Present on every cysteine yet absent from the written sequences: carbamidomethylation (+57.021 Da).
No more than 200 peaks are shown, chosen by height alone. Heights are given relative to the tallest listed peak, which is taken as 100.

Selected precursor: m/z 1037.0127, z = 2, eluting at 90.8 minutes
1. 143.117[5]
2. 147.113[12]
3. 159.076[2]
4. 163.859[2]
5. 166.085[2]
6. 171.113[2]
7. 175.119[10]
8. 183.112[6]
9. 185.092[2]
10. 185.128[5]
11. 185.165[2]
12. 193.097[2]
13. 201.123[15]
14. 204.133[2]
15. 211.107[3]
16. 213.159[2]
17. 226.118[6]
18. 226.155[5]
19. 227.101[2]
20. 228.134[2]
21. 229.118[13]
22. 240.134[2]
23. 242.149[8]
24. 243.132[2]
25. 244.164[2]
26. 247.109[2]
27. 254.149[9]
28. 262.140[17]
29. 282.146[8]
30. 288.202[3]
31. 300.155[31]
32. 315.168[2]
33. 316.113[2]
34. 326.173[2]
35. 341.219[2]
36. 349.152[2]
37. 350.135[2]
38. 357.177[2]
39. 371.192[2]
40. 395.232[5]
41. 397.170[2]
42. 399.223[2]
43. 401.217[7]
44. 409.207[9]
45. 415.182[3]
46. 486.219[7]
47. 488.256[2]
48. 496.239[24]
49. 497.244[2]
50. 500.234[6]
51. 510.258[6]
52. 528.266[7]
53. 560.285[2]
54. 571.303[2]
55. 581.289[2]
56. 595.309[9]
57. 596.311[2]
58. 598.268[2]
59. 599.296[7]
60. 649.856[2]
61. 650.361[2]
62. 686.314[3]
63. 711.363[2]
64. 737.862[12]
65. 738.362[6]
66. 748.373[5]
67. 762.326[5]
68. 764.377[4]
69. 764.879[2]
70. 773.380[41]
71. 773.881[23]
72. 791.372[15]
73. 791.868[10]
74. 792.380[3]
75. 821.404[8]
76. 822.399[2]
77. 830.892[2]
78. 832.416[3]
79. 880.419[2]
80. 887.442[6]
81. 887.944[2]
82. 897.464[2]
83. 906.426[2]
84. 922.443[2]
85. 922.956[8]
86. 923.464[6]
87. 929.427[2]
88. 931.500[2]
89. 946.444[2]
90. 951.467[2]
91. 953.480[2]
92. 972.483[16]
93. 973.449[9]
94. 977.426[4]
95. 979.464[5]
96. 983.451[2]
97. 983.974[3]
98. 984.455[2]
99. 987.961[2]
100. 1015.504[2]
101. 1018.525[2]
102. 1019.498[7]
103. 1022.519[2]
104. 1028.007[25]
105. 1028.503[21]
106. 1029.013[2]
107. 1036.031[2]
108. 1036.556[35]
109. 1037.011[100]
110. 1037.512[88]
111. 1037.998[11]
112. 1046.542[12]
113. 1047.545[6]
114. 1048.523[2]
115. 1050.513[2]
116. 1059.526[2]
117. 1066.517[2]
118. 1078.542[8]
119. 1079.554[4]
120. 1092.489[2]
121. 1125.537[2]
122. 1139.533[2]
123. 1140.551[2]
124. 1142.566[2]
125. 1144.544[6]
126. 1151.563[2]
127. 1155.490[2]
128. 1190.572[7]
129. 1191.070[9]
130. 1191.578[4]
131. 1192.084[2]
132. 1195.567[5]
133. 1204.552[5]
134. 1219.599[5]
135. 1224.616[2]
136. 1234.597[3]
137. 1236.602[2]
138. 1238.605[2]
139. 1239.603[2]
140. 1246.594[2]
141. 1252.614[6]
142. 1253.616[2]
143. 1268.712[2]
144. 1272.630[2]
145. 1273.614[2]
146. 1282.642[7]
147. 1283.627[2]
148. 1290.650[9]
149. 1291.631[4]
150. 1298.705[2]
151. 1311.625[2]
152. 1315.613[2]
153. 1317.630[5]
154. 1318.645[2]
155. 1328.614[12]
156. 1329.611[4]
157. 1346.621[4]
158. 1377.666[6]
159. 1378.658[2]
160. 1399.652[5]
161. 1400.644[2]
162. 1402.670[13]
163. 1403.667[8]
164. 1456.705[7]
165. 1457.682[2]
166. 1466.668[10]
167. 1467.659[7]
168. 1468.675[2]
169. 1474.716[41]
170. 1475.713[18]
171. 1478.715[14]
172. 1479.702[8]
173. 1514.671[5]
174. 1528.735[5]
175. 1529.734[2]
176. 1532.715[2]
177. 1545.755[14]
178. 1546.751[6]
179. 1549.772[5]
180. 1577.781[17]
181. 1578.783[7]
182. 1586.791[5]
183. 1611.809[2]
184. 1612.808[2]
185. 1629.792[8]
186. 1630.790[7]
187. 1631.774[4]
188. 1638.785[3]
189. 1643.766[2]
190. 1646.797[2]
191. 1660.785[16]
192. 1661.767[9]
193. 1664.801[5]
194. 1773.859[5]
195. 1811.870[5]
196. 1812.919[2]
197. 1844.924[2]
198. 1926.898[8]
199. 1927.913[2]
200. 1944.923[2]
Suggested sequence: EVALDAPSPDRTPEVSFDK
Estimated confidence: very high
Modifications: none; Molecular formula: C90H141N23O33; Calculated monoisotopic mass: 2072.0062 Da; Error: +2.2 ppm; Protein: Complex I intermediate-associated protein 30, mitochondrial (Ndufaf1, Q9CWX2); Measured neutral mass: 2072.011 Da; Order not fixed by the main ion series: S8-D10, P13-E14
Ions assigned:
  147.113 y1
  262.140 y2
  409.207 y3
  496.239 y4
  595.309 y5
  821.404 y7
  922.443 y8
  1078.542 y9
  1377.666 y12
  1474.716 y13
  737.862 y13++
  1545.755 y14
  773.380 y14++
  1660.785 y15
  830.892 y15++
  1773.859 y16
  887.442 y16++
  922.956 y17++
  972.483 y18++
  229.118 b2
  300.155 b3
  528.266 b5
  1151.563 b11
  1252.614 b12
  1478.715 b14
  1577.781 b15
  1664.801 b16
  1811.870 b17
  1926.898 b18
  1272.630 y11-H2O
  1273.614 y11-NH3
  1456.705 y13-H2O
  1457.682 y13-NH3
  1528.735 y14-NH3
  764.377 y14-H2O++
  1643.766 y15-NH3
  211.107 b2-H2O
  282.146 b3-H2O
  395.232 b4-H2O
  510.258 b5-H2O
  581.289 b6-H2O
  1234.597 b12-H2O
  1646.797 b16-H2O
  201.123 a2
  1224.616 a12
  1028.007 prec-H2O++
  1037.011 prec++
  143.117 int(VA-CO)
  171.113 int(VA)
  185.092 int(PS)
  185.128 int(AL)
  227.101 int(PE)
  326.173 int(PEV)
  350.135 int(SFD)
  371.192 int(ALDA)
  397.170 int(PSPD)
  399.223 int(VALD)
  497.244 y4 isotope
  596.311 y5 isotope
  738.362 y13++ isotope
  764.879 y14-H2O++ isotope
  773.881 y14++ isotope
  887.944 y16++ isotope
  923.464 y17++ isotope
  1028.503 prec-H2O++ isotope
  1029.013 prec-H2O++ 2nd isotope
  1037.512 prec++ isotope
  1079.554 y9 isotope
  1253.616 b12 isotope
  1378.658 y12 isotope
  1475.713 y13 isotope
  1529.734 y14-NH3 isotope
  1546.751 y14 isotope
  1578.783 b15 isotope
  1927.913 b18 isotope

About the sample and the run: Species of origin: Mus musculus. Sample details: genotype: wild type. Digested with trypsin. Which instrument and fragmentation? Q Exactive Plus and HCD.